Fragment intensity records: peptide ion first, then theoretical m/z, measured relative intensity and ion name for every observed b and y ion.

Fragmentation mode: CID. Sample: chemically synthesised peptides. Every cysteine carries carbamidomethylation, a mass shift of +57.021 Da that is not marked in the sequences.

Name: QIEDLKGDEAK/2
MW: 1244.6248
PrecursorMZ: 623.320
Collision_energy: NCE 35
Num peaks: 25
218.150 69 y2
242.150 18 b2
324.172 1 y6 2+
347.193 47 y3
364.203 1 b6 2+
371.193 13 b3
380.714 26 y7 2+
438.227 22 y8 2+
450.227 2 b8 2+
462.219 7 y4
486.219 20 b4
502.748 24 y9 2+
519.241 90 y5
559.290 32 y10 2+
599.304 34 b5
647.336 45 y6
727.398 8 b6
760.420 74 y7
784.420 3 b7
875.447 45 y8
899.447 36 b8
1004.490 100 y9
1028.490 64 b9
1099.527 29 b10
1117.573 8 y10

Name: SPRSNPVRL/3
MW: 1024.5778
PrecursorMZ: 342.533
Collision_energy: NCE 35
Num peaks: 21
132.102 1 y1
171.100 1 b3 2+
185.092 1 b2
214.616 1 b4 2+
242.666 100 y4 2+
271.638 22 b5 2+
288.203 10 y2
299.687 1 y5 2+
320.164 6 b6 2+
341.193 1 b3
343.203 1 y6 2+
369.698 2 b7 2+
387.271 9 y3
421.254 13 y7 2+
428.225 2 b4
447.749 2 b8 2+
469.780 13 y8 2+
484.324 44 y4
542.268 23 b5
598.367 1 y5
685.399 1 y6

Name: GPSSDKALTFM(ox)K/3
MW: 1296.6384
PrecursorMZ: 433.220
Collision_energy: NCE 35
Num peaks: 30
147.113 1 y1
155.081 19 b2
221.112 1 y3 2+
242.114 4 b3
271.636 8 y4 2+
286.637 1 b6 2+
294.148 2 y2
322.156 3 b7 2+
328.178 6 y5 2+
329.146 1 b4
378.698 15 b8 2+
427.744 1 y7 2+
441.217 11 y3
444.173 2 b5
485.257 6 y8 2+
502.756 1 b10 2+
528.773 18 y9 2+
542.264 42 y4
572.267 100 b6
572.289 100 y10 2+
576.274 2 b11 2+
620.816 1 y11 2+
643.305 7 b7
655.348 5 y5
726.385 2 y6
756.389 4 b8
854.480 1 y7
857.436 1 b9
969.507 1 y8
1004.505 1 b10

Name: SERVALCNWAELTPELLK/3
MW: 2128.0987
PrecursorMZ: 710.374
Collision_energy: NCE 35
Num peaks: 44
217.082 1 b2
251.665 1 y4 2+
260.197 1 y2
272.148 1 b5 2+
300.192 1 y5 2+
350.716 2 y6 2+
373.183 8 b3
373.281 8 y3
407.258 2 y7 2+
465.727 3 b8 2+
471.779 7 y8 2+
472.251 7 b4
502.324 6 y4
507.298 7 y9 2+
543.289 9 b5
558.766 51 b9 2+
594.285 61 b10 2+
599.376 96 y5
600.337 37 y10 2+
656.373 18 b6
657.359 15 y11 2+
658.806 99 b11 2+
700.424 100 y6
715.348 2 b12 2+
737.374 8 y12 2+
765.872 72 b13 2+
793.916 3 y13 2+
813.508 73 y7
814.398 31 b14 2+
816.403 14 b7
829.435 5 y14 2+
878.969 8 y15 2+
930.446 11 b8
935.462 11 b16 2+
942.551 98 y8
992.004 29 b17 2+
1013.588 62 y9
1116.526 10 b9
1187.563 7 b10
1199.667 1 y10
1313.710 1 y11
1316.605 1 b11
1429.689 1 b12
1530.737 1 b13

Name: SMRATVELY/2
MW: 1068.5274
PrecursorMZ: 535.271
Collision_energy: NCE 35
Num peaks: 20
182.081 27 y1
219.080 1 b2
274.136 1 b5 2+
295.165 21 y2
323.671 1 b6 2+
375.181 2 b3
388.192 6 b7 2+
424.208 7 y3
426.235 1 y7 2+
444.734 100 b8 2+
446.218 3 b4
523.276 3 y4
547.266 4 b5
624.324 1 y5
646.334 17 b6
695.361 1 y6
775.377 36 b7
851.462 2 y7
888.461 73 b8
982.503 1 y8

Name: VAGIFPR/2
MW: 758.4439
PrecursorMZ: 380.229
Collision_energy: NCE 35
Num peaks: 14
171.113 32 b2
175.119 1 y1
228.134 4 b3
266.666 1 y4 2+
272.172 4 y2
295.176 3 y5 2+
330.695 2 y6 2+
341.218 30 b4
419.240 60 y3
488.287 2 b5
532.324 4 y4
585.340 1 b6
589.346 100 y5
660.383 10 y6

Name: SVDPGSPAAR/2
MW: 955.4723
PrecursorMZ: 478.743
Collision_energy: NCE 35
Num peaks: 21
175.119 1 y1
187.108 20 b2
246.156 1 y2
279.653 1 y6 2+
302.135 42 b3
317.193 1 y3
328.180 40 y7 2+
385.693 100 y8 2+
399.187 1 b4
414.246 14 y4
435.227 1 y9 2+
456.209 2 b5
501.278 3 y5
543.241 7 b6
558.299 5 y6
640.294 1 b7
655.352 80 y7
711.331 1 b8
770.379 67 y8
782.368 1 b9
869.448 1 y9

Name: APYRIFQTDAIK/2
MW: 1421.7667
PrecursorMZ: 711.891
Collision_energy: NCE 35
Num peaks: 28
260.197 11 y2
331.234 42 y3
332.160 7 b3
338.187 1 y6 2+
438.740 7 b7 2+
446.261 7 y4
468.263 1 y8 2+
488.262 14 b4
489.264 5 b8 2+
546.777 33 b9 2+
547.309 37 y5
582.296 27 b10 2+
601.346 9 b5
627.846 4 y10 2+
638.838 8 b11 2+
675.367 8 y6
676.372 15 y11 2+
748.414 21 b6
822.436 11 y7
876.473 27 b7
935.520 8 y8
977.520 8 b8
1091.621 3 y9
1092.547 100 b9
1163.584 82 b10
1254.684 2 y10
1276.668 85 b11
1351.737 1 y11

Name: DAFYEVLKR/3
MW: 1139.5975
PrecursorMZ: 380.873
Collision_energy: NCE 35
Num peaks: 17
152.111 1 y2 2+
175.119 1 y1
187.071 9 b2
258.187 1 y4 2+
303.214 1 y2
322.708 1 y5 2+
334.140 2 b3
404.240 31 y6 2+
416.298 1 y3
477.774 100 y7 2+
483.750 1 b8 2+
497.203 1 b4
515.366 1 y4
626.246 1 b5
644.409 1 y5
725.314 1 b6
807.472 1 y6

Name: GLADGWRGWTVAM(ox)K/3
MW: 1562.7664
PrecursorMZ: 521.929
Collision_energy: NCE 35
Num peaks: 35
147.113 1 y1
147.578 1 y2 2+
171.113 6 b2
183.096 1 y3 2+
232.631 1 y4 2+
242.150 3 b3
283.154 1 y5 2+
294.148 1 y2
357.177 3 b4
365.185 2 y3
376.194 1 y6 2+
378.693 2 b7 2+
404.705 1 y7 2+
407.204 2 b8 2+
414.198 3 b5
464.254 4 y4
482.755 4 y8 2+
500.243 8 b9 2+
550.767 2 b10 2+
565.301 4 y5
575.795 3 y9 2+
600.278 2 b6
600.301 2 b11 2+
604.306 8 y10 2+
635.820 1 b12 2+
661.819 26 y11 2+
697.338 100 y12 2+
709.338 3 b13 2+
751.381 1 y6
753.880 1 y13 2+
756.379 1 b7
808.402 1 y7
813.400 1 b8
999.480 1 b9
1100.527 1 b10